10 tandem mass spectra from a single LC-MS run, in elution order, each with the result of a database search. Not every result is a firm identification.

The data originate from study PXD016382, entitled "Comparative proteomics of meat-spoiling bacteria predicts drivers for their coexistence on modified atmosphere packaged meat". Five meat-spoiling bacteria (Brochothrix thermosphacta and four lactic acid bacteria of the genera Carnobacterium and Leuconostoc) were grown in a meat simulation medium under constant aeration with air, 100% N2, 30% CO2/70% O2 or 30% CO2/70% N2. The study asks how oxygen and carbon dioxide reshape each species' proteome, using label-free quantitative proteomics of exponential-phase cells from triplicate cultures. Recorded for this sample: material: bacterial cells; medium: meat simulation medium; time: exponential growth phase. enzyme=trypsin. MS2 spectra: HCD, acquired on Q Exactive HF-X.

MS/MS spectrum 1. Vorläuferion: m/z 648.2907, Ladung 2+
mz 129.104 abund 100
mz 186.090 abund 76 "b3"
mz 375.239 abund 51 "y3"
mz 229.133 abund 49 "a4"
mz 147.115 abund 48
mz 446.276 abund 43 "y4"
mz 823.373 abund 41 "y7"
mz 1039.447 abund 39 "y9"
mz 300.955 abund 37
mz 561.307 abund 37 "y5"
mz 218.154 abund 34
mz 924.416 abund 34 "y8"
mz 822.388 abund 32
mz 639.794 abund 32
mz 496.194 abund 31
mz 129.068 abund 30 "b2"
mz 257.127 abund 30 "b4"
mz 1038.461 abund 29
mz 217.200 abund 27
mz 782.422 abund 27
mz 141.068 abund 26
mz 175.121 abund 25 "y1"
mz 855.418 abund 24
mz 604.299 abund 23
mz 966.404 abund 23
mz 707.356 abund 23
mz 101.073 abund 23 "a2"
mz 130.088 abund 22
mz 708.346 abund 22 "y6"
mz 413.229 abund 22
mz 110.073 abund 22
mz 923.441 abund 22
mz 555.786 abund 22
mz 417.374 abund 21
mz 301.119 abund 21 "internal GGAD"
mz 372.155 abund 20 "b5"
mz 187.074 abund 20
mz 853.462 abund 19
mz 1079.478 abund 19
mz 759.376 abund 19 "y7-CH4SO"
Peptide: AGGADTDM[Oxidation]N[Deamidated]ASLR (almost certain, 98%)
Monoisotopic mass: 1294.5459 Da

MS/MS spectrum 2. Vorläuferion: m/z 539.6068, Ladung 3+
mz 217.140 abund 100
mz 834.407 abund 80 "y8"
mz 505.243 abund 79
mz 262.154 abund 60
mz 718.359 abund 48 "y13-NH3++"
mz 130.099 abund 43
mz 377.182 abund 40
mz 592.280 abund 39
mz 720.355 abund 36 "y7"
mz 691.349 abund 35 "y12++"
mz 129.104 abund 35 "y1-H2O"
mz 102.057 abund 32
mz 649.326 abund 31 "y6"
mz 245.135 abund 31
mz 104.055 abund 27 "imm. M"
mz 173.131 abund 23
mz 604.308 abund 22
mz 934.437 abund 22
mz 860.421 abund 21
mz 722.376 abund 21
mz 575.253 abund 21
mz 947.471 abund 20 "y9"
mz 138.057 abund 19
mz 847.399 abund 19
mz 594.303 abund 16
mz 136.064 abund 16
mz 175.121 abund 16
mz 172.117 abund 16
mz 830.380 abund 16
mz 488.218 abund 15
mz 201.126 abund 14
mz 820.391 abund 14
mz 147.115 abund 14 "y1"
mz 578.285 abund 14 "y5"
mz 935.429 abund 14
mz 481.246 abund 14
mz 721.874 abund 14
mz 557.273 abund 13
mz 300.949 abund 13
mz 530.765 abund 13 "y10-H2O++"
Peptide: YAFRMLNAATDSQK with an M+1 precursor (almost certain, 99%)
Monoisotopic mass: 1614.7824 Da

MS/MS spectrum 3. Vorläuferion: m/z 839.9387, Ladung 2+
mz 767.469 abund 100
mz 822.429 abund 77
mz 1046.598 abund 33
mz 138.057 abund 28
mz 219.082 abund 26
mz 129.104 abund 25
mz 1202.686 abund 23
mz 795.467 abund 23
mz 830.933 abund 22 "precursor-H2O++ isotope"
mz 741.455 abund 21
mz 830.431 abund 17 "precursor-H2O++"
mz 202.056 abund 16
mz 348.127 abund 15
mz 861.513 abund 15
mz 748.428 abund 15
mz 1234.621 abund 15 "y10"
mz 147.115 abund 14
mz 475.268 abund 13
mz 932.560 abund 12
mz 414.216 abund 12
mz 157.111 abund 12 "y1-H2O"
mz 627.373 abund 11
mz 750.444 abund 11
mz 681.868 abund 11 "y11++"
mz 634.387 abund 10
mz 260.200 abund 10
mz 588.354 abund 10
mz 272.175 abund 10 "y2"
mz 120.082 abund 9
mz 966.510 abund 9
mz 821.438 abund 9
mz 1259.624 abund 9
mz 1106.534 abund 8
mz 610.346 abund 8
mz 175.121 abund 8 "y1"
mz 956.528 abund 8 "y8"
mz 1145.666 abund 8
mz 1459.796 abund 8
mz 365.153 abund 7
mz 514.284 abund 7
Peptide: ESVKDYDLSQQLPR with an M+1 precursor (highly likely, 85%); else anything else (less likely, 15%)
Monoisotopic mass: 1676.8370 Da

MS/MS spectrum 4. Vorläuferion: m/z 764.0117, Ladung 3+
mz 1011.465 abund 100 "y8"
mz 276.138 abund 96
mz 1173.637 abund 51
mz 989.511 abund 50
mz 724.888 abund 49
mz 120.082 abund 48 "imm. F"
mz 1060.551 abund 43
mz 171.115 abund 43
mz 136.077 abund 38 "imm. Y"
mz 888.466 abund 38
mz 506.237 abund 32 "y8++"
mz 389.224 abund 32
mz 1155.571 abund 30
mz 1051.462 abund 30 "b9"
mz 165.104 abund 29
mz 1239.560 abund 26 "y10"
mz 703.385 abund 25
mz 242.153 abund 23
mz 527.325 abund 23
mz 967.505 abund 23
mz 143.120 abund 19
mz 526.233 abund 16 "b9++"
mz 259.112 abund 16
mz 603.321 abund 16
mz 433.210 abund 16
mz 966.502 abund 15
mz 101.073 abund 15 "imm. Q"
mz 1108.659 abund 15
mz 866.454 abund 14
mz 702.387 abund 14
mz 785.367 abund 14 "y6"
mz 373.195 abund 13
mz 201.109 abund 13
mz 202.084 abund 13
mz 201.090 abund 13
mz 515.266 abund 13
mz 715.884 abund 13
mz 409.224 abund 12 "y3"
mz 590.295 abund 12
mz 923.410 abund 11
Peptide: YVGHSN[Deamidated]TYQPMPENFDAYR (about even, 50%); else anything else (about even, 50%)

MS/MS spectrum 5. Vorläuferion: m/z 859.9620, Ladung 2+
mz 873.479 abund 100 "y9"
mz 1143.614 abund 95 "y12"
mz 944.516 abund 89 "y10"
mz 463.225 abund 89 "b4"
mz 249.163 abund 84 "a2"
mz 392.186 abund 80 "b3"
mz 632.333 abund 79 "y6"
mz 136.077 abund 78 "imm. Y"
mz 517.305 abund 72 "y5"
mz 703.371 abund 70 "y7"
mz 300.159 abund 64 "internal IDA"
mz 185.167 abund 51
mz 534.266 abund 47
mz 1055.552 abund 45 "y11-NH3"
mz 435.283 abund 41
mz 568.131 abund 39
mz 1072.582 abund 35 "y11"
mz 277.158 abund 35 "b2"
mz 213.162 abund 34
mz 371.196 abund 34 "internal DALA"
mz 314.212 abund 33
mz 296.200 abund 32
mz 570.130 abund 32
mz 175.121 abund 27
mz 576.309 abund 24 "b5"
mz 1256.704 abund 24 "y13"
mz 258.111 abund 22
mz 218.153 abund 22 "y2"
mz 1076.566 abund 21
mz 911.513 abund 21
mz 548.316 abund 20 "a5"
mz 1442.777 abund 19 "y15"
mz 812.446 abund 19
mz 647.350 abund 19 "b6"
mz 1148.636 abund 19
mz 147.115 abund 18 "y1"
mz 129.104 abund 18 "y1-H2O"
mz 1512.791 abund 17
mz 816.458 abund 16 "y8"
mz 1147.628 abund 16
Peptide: YIDALAQAGIAN[Deamidated]GLEAK (almost certain, 99%)
Monoisotopic mass: 1717.8887 Da

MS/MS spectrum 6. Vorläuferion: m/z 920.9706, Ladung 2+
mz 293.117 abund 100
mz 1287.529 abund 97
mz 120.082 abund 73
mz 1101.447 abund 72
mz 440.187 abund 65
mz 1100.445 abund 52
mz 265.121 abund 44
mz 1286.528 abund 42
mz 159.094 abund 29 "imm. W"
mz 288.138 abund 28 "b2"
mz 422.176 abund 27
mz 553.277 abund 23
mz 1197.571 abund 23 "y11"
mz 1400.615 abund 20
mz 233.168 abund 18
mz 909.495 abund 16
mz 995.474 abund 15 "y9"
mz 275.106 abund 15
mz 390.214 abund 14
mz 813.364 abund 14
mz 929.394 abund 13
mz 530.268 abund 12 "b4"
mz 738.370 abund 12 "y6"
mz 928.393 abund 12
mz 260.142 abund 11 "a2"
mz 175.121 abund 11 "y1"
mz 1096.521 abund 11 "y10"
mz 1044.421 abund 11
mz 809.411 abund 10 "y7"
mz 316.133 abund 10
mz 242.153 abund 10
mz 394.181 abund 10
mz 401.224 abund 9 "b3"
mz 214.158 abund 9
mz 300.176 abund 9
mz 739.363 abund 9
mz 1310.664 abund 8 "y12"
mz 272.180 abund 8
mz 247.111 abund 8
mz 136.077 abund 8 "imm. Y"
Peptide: TWLEITTGEAPYMATR with an M+1 precursor (almost certain, 99%)
Monoisotopic mass: 1838.8873 Da

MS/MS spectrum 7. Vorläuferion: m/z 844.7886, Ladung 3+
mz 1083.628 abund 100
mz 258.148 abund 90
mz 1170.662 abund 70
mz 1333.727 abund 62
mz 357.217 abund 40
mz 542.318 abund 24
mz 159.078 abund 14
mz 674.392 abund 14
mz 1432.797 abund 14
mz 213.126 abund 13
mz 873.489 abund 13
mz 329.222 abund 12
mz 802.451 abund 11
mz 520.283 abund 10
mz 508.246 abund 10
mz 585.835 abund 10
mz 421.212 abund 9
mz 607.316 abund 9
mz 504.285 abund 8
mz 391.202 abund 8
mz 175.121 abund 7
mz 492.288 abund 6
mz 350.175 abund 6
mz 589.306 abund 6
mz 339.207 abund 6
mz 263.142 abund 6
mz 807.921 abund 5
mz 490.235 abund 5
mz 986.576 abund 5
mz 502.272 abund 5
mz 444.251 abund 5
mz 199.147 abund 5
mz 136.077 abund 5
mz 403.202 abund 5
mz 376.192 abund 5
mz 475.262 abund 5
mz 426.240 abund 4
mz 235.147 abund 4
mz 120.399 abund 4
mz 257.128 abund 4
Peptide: none found

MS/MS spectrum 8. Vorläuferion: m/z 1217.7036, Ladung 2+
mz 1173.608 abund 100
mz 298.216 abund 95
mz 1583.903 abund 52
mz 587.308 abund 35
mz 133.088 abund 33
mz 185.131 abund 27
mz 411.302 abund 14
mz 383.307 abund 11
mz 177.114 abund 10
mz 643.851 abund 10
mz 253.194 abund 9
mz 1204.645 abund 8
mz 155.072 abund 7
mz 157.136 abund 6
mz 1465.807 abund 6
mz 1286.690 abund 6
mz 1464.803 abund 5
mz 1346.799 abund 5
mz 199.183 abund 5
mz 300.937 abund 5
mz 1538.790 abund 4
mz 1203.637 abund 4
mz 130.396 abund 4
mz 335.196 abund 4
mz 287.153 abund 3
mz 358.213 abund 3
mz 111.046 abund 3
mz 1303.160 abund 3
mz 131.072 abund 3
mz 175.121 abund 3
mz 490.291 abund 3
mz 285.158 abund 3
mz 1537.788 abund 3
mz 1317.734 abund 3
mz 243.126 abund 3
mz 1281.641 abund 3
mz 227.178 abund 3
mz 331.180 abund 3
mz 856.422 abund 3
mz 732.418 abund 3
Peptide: no confident match

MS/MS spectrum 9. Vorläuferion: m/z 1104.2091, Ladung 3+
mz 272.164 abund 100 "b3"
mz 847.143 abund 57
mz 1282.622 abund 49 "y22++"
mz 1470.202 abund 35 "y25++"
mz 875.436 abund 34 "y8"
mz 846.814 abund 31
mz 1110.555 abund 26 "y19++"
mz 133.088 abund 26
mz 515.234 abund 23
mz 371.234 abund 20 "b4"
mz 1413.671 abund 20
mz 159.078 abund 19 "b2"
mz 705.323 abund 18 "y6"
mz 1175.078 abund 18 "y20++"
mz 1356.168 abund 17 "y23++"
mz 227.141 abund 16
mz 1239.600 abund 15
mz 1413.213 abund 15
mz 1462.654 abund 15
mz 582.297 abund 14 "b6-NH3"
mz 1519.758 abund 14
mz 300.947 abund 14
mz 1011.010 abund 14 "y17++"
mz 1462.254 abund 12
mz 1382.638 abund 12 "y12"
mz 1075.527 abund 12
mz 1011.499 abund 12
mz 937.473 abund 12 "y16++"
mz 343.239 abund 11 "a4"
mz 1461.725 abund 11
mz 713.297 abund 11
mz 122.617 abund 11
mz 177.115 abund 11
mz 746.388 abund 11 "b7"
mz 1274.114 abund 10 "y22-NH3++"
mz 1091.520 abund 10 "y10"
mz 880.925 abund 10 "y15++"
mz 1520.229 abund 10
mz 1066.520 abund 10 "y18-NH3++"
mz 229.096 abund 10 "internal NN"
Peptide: SALVNNFSQEAQFLIQHYQTDGISEENAR with an M+1 precursor (more likely than not, 80%); else SALVNN[Deamidated]FSQEAQFLIQHYQTDGISEENAR (less likely, 10%); else anything else (less likely, 10%)

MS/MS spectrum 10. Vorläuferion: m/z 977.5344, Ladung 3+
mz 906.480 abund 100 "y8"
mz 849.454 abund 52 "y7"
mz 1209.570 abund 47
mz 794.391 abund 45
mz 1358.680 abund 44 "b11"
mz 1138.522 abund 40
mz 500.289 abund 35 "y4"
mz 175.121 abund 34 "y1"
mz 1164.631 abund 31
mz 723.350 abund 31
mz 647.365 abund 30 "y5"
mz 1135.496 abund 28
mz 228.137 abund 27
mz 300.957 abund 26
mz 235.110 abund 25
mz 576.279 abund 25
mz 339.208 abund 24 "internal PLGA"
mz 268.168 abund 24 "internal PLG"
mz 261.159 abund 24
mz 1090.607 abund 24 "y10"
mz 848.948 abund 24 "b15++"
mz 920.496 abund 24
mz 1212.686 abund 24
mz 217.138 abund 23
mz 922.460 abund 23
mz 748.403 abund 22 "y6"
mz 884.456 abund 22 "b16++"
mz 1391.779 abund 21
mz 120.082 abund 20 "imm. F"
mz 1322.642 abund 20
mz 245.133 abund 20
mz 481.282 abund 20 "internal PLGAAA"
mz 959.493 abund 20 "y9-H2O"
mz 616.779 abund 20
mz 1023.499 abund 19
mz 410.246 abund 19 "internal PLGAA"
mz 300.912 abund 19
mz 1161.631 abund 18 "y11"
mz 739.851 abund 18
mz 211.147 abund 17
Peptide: FEFNQLHTDILPLGAAALAGTTFPIDR with an M+2 precursor (highly likely, 90%)
Monoisotopic mass: 2927.5181 Da